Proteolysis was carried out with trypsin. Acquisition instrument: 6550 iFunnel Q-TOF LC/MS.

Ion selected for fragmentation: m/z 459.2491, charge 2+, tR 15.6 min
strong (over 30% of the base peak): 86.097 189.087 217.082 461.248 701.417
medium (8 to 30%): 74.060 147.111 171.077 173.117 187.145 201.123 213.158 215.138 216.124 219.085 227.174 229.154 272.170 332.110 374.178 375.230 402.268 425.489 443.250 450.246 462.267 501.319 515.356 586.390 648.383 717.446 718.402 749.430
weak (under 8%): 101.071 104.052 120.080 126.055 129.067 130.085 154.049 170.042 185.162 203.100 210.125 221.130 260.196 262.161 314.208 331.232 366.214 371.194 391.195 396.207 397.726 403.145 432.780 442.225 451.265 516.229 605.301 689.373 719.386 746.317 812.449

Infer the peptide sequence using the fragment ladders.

The precursor appears at m/z 459.2491 with charge 2+; its neutral mass is 916.484 Da.

The y series goes from the C-terminus, and its starting value is water plus a proton (19.018):
y1 147.111: +128.093 = K
y2 260.196: +113.085 = L/I
y3 331.232: +71.036 = A
y4 402.268: +71.036 = A
y5 515.356: +113.088 = L/I
y6 586.390: +71.034 = A
y7 701.417: +115.027 = D
Step from the final y ion to the whole peptide (MH+): 216.07 = perhaps C + L/I, or D + T, or E + S (order unknown)

b series, N-terminal end first, starting from the mass of a proton (1.007):
b2 217.082: +216.075 = perhaps C + L/I, or D + T, or E + S (order unknown)
b3 332.110: +115.028 = D
b4 403.145: +71.035 = A
b5 516.229: +113.084 = L/I

From these steps alone: (216.075 Da)DALAALK. I and L are not distinguished.

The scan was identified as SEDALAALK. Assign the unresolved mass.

216.075 Da is SE, whose residues add up to 216.075.
Total: 916.487 Da calculated, 916.484 Da from the precursor.

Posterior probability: 0.99
Peak identities: 86.097 imm. L/I; 130.085 y1-NH3; 147.111 y1; 189.087 a2; 217.082 b2; 260.196 y2; 314.208 y3-NH3; 331.232 y3; 332.110 b3; 371.194 internal-DALA; 402.268 y4; 403.145 b4; 450.246 parent-H2O^2+; 515.356 y5; 516.229 b5; 586.390 y6; 701.417 y7; 812.449 y8-H2O